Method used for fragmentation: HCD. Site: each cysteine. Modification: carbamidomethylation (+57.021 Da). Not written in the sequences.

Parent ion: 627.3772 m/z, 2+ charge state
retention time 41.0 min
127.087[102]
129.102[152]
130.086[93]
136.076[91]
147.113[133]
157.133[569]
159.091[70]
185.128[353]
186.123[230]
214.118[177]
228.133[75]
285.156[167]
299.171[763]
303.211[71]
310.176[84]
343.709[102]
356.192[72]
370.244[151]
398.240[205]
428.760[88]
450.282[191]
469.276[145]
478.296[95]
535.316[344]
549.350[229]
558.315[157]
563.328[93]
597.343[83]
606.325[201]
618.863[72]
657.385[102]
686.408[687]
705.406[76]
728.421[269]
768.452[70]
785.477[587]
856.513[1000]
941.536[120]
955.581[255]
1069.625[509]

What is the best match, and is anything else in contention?
AINVAVHVFRK - 0.99

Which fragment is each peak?
129.102 -> y1-H2O, 130.086 -> y1-NH3, 147.113 -> y1, 157.133 -> a2, 185.128 -> b2, 186.123 -> internal-NV-CO, 214.118 -> internal-NV, 228.133 -> internal-IN, 285.156 -> internal-NVA, 299.171 -> b3, 303.211 -> y2, 343.709 -> y5++, 370.244 -> a4, 398.240 -> b4, 428.760 -> y7++, 450.282 -> y3, 469.276 -> b5, 478.296 -> y8++, 535.316 -> y9++, 549.350 -> y4, 618.863 -> prec-NH3++, 686.408 -> y5, 705.406 -> b7, 768.452 -> y6-NH3, 785.477 -> y6, 856.513 -> y7, 955.581 -> y8, 1069.625 -> y9

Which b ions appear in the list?
b2, b3, b4, b5 and b7.

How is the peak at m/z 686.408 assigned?
m/z 686.408 is due to y5, that is, the last 5 residues (HVFRK), charge 1+.

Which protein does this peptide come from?
Transthyretin (TTR, P02766), residues 45 to 55.

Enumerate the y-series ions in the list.
y1, y2, y3, y4, y5, y6, y7, y8 and y9.